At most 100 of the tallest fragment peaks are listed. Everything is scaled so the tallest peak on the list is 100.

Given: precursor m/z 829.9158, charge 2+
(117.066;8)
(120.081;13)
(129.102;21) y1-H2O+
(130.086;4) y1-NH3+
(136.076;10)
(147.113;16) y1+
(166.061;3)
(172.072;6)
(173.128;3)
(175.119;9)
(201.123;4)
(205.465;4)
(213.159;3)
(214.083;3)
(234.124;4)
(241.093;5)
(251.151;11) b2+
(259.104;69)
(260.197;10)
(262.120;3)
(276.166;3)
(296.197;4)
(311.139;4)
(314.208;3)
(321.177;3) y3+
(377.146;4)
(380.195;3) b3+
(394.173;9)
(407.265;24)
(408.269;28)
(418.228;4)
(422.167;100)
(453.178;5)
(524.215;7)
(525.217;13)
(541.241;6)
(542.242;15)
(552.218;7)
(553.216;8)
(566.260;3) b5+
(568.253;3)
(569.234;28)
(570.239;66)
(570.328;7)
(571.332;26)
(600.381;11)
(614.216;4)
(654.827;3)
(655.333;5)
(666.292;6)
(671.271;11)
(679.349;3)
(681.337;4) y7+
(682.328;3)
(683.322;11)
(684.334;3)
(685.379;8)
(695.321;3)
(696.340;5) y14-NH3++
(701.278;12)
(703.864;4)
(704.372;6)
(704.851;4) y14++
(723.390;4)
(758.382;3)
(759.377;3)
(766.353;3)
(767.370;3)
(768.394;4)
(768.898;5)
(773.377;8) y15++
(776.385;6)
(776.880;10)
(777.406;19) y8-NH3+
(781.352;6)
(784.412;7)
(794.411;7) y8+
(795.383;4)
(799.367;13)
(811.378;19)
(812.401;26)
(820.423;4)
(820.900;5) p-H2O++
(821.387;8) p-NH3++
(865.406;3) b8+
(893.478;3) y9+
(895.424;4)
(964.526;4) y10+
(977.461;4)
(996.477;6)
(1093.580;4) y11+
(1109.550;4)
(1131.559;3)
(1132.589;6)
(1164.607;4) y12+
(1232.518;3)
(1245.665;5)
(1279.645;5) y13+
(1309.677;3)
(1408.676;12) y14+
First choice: LHEDAEAVLSSSVSSK (confidence 90%)
Mods: none
Molecular formula: C69H115N19O28
Calculated monoisotopic mass: 1657.8159 Da
Precursor error: +0.7 ppm
Cleavages seen: 11 of 15
Observed mass: 1657.817 Da
Stretches of unproven order: S10-V13

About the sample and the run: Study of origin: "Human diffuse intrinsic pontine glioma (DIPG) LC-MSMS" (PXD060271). Taxonomy: Homo sapiens. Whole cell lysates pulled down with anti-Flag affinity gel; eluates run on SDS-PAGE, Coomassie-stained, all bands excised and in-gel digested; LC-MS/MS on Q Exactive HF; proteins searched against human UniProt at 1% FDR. Sample conditions: material: cells; extract: anti-Flag immunoprecipitation. Peptides were generated by digestion with trypsin. The mass spectrometer used was Q Exactive HF, with HCD as the fragmentation method.